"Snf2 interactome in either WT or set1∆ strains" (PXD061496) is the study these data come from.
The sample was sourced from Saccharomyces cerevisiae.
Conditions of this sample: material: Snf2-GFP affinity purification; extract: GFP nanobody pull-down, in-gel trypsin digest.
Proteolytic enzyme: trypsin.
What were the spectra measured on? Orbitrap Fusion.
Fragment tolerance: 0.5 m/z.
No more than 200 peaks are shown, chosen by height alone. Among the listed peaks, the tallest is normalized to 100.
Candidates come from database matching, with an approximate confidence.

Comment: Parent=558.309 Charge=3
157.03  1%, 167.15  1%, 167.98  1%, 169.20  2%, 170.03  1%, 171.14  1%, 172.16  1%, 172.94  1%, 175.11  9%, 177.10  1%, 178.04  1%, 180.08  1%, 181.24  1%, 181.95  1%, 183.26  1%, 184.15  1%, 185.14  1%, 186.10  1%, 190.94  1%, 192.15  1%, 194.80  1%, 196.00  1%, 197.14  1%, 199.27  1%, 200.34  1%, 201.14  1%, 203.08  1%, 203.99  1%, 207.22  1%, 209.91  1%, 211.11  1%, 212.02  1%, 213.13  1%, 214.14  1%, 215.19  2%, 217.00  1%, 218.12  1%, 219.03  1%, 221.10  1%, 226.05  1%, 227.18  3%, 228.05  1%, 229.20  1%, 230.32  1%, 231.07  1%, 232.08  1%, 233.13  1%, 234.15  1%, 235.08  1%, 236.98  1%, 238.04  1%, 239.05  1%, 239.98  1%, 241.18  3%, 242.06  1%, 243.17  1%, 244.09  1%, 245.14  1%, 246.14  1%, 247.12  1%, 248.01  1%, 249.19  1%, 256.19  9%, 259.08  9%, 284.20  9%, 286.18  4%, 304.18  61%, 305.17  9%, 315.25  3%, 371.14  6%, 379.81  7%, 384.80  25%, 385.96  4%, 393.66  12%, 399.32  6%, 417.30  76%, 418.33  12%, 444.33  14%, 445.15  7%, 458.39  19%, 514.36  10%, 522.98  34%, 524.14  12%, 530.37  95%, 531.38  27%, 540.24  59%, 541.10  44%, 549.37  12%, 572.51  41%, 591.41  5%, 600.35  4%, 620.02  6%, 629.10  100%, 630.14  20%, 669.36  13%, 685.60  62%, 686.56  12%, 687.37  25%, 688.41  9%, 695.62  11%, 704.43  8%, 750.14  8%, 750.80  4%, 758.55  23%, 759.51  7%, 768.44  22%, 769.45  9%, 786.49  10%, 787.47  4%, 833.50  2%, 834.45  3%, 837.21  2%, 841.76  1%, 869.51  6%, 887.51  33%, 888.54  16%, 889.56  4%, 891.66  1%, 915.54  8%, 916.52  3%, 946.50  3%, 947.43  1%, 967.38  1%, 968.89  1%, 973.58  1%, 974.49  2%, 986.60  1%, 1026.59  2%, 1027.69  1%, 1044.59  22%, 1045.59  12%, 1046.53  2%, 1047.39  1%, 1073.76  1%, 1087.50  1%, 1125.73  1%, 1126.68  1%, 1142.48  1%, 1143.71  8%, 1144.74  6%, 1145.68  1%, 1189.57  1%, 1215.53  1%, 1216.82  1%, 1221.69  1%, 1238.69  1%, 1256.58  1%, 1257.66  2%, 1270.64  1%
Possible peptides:
#1 (cam)-LITTNSVEEVILER, 0.70
#2 other, 0.30
Identified fragments:
- 175.11: y1
- 256.19: a2
- 284.20: b2
- 286.18: y2-H2O
- 304.18: y2
- 315.25: y5²⁺
- 379.81: y6²⁺
- 384.80: b7-H2O²⁺
- 393.66: b7²⁺
- 399.32: y3-H2O
- 417.30: y3
- 418.33: y3+i
- 444.33: y7²⁺
- 458.39: b8²⁺
- 522.98: b9²⁺
- 530.37: y4
- 531.38: y4+i
- 572.51: b10²⁺
- 600.35: b5
- 620.02: b11-H2O²⁺
- 629.10: b11²⁺
- 669.36: b6-H2O
- 685.60: b12²⁺
- 687.37: b6
- 688.41: b6+i
- 695.62: y12²⁺
- 750.14: b13²⁺
- 758.55: y6
- 759.51: y6+i
- 768.44: b7-H2O
- 769.45: b7-H2O+i
- 786.49: b7
- 787.47: b7+i
- 869.51: y7-H2O
- 887.51: y7
- 888.54: y7+i
- 915.54: b8
- 916.52: b8+i
- 1044.59: b9
- 1045.59: b9+i
- 1143.71: b10
- 1144.74: b10+i